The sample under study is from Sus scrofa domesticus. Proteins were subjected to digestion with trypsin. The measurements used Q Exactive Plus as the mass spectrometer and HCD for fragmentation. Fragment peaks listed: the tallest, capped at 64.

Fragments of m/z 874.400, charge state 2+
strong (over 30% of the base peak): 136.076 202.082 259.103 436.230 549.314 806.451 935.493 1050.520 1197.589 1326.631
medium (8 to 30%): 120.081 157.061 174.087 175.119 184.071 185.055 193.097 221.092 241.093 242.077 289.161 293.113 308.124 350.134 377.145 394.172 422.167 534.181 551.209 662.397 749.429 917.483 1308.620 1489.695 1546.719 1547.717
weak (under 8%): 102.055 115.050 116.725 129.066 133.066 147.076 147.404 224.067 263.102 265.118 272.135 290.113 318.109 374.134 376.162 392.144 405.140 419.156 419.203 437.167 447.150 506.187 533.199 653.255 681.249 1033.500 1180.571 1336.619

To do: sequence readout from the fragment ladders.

The precursor at m/z 874.400 with charge 2+ has a neutral mass of 1746.785 Da.

We read the y series from the C-terminus, starting from water plus a proton (19.018):
y1 175.119: +156.101 = R
y2 289.161: +114.042 = N
y3 436.230: +147.069 = F
y4 549.314: +113.084 = L/I
y5 662.397: +113.083 = L/I
y6 749.429: +87.032 = S
y7 806.451: +57.022 = G
y8 935.493: +129.042 = E
y9 1050.520: +115.027 = D
y10 1197.589: +147.069 = F
y11 1326.631: +129.042 = E
y12 1489.695: +163.064 = Y
y13 1546.719: +57.024 = G
Delta (MH+ - last y): 201.07 = possibly N + S

b series, N-terminal end first, starting from the mass of a proton (1.007):
b2 202.082: +201.075 = possibly N + S
b3 259.103: +57.021 = G
b4 422.167: +163.064 = Y
b5 551.209: +129.042 = E

Putting the steps together: [201.075]GYEFDEGSLLFNR. This is not a full sequence. Leu and Ile weigh the same, so both are written L.

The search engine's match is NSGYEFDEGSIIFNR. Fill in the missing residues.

The gap of 201.075 is NS, calculated 201.075.
The whole peptide comes to 1746.785 Da, against 1746.785 measured.

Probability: 99%
Labelled peaks:
- b2, 202.082
- y10, 1197.589
- y9, 1050.520
- b3, 259.103
- y7, 806.451
- y11, 1326.631
- y3, 436.230
- Imm-Y, 136.076
- y8, 935.493
- y4, 549.314
- a2, 174.087
- GY-CO internal, 193.097
- y2, 289.161
- a4, 394.172
- y1, 175.119
- y5, 662.397
- GY internal, 221.092
- YE internal, 293.113
- y6, 749.429
- y13 13C, 1547.717
- b4, 422.167
- b3-H2O, 241.093
- b2-H2O, 184.071
- y12, 1489.695
- y13, 1546.719
- GYE internal, 350.134
- y11-H2O, 1308.620
- b3-NH3, 242.077
- SGY internal, 308.124
- b5, 551.209
- y8-H2O, 917.483
- b5-NH3, 534.181
- b2-NH3, 185.055
- Imm-F, 120.081
- y3-NH3, 419.203
- SGYE internal, 437.167
- y2-NH3, 272.135
- b4-NH3, 405.140
- b5-H2O, 533.199
- EFD-H2O internal, 374.134
- EFD internal, 392.144
- YE-CO internal, 265.118
- b6-NH3, 681.249
- SGY-H2O internal, 290.113
- FD internal, 263.102
- y9-NH3, 1033.500
- Imm-E, 102.055
- y10-NH3, 1180.571